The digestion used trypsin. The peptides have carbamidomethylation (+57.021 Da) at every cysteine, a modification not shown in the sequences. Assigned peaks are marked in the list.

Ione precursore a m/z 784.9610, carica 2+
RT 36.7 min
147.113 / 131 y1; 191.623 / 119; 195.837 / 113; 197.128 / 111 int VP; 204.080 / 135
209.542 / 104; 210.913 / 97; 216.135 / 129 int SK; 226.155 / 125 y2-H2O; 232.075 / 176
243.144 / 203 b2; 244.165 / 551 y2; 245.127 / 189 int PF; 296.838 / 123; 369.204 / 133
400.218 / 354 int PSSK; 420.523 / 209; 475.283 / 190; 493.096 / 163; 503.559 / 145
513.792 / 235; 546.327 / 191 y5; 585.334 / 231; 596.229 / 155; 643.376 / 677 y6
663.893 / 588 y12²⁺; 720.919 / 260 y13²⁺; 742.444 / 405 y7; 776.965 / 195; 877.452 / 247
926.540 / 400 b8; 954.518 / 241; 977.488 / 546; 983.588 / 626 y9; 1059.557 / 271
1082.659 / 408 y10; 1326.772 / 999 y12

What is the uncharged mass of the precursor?
1567.907 Da = 2 × (m/z − 1.00728).

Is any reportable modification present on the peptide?
Nope.

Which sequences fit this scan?
KNPFVQLVPSSKPK
Certainty: 0.99

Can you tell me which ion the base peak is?
Peak m/z 1326.772 -> y12: the last 12 residues (PFVQLVPSSKPK), charge 1+.